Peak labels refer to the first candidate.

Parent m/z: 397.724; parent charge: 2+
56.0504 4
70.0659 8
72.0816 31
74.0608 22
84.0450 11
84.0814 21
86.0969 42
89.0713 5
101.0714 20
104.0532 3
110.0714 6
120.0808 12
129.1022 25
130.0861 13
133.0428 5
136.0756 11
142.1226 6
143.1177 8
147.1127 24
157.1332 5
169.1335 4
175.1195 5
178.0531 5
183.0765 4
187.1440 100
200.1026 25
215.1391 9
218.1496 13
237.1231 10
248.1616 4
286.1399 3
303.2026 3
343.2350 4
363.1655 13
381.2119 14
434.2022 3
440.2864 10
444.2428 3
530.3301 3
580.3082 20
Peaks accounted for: 74.0608 -> a1, 84.0450 -> Q-NH3 immonium, 84.0814 -> K-NH3 immonium, 86.0969 -> L/I immonium, 101.0714 -> Q immonium, 129.1022 -> y1-H2O, 130.0861 -> y1-NH3, 136.0756 -> Y immonium, 147.1127 -> y1, 187.1440 -> a2, 200.1026 -> int. AQ, 215.1391 -> b2, 218.1496 -> y2, 363.1655 -> int. AQY, 381.2119 -> y3, 434.2022 -> int. AQYA, 580.3082 -> y5
Rank 1: TIAQYAK [90%]
Modifications: none | Calculated monoisotopic mass: 793.4334 Da | Matched intensity: 72% | Cleavages seen: 4 of 6 | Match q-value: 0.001

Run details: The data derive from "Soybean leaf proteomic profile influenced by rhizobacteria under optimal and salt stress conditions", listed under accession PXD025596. The sample was taken from Glycine max. Proteolytic enzyme: trypsin. For these measurements the instrument was Q Exactive HF.